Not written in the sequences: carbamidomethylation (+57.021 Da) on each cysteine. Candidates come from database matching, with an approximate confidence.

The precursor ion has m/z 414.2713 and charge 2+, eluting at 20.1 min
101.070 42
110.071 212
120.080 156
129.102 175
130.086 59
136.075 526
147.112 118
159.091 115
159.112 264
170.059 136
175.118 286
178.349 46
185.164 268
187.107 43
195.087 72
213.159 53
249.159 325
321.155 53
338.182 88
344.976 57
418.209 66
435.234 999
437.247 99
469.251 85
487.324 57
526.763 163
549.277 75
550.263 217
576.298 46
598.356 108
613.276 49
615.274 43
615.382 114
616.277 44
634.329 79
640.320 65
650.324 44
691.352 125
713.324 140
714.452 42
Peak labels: 147.112 -> y1 +K; 487.324 -> y4 +LQV; 615.382 -> y5 +Q; 714.452 -> y6 +V; 213.159 -> b2 +IV; 129.102 -> y1-H2O; 130.086 -> y1-NH3; 598.356 -> y5-NH3; 185.164 -> a2; 101.070 -> immonium Q
Interpretation: IVQLQVK (45%); or LVQLLNK (35%)
The evidence is split between these peptides.

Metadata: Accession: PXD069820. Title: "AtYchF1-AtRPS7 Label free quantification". This sample is of Arabidopsis thaliana origin. Total protein from 11-day-old whole seedlings, chloroform-methanol precipitation, urea lysis, DTT/iodoacetamide, overnight tryptic digestion, C18 desalting; label-free LC-MS/MS on an Orbitrap Fusion Lumos. Recorded for this sample: material: whole seedlings; time: 11 days old. The proteins were cleaved with trypsin. Setup: Orbitrap Fusion Lumos, HCD.